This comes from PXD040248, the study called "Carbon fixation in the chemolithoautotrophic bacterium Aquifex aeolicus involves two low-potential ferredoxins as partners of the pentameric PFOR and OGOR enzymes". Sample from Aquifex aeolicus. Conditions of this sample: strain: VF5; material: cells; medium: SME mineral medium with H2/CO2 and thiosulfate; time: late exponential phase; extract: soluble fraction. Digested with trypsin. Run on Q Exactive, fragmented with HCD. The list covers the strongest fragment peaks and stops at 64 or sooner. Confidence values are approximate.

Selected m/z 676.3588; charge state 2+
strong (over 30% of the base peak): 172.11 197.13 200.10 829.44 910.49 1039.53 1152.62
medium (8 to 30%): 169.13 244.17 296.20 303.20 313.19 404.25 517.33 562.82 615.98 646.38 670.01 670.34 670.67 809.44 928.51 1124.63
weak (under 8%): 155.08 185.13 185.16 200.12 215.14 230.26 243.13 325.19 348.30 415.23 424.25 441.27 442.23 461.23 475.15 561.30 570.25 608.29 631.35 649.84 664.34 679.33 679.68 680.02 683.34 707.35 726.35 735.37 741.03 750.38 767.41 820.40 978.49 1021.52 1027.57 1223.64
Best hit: (cam)-AALETYEITGVK
Conf.: 80%
Runners-up: nothing close
Measured neutral mass: 1350.703 Da
Peaks accounted for: 172.11 -> a2, 200.10 -> b2, 1152.62 -> y10, 197.13 -> int(IT-H2O), 1039.53 -> y9, 910.49 -> y8, 809.44 -> y7, 517.33 -> y5, 404.25 -> y4, 646.38 -> y6, 313.19 -> b3, 303.20 -> y3, 1223.64 -> y11, 1021.52 -> y9-H2O, 243.13 -> int(LE), 215.14 -> int(IT), 185.13 -> int(AL), 442.23 -> b4